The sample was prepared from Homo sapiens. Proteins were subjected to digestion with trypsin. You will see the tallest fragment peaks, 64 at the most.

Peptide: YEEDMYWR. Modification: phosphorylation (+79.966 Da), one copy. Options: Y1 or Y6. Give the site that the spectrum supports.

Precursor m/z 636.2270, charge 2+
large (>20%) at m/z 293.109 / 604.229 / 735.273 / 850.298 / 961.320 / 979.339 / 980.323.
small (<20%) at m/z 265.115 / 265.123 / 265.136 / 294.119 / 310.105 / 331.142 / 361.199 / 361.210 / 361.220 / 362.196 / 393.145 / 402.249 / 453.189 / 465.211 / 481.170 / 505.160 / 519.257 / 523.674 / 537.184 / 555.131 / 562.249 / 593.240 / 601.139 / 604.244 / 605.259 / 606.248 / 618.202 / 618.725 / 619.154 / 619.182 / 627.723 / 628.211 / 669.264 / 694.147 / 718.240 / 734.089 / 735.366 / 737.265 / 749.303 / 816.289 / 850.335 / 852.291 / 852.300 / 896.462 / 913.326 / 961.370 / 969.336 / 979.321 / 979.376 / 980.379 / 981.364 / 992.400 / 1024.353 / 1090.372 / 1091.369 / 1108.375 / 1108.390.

Site assignment: Y6 (YEEDMY[+79.9663]WR). What is seen for y3 at 604.229, y5 at 850.298 and y6 at 979.339 fits Y6 and does not fit Y1.

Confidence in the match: 99%
Labelled peaks: 361.199 -> y2, 604.229 -> y3, 735.273 -> y4, 850.298 -> y5, 979.339 -> y6, 1108.375 -> y7, 537.184 -> b4, 718.240 -> y4-NH3, 961.320 -> y6-H2O, 481.170 -> y6-H2O^2+, 1090.372 -> y7-H2O, 505.160 -> int. EEDM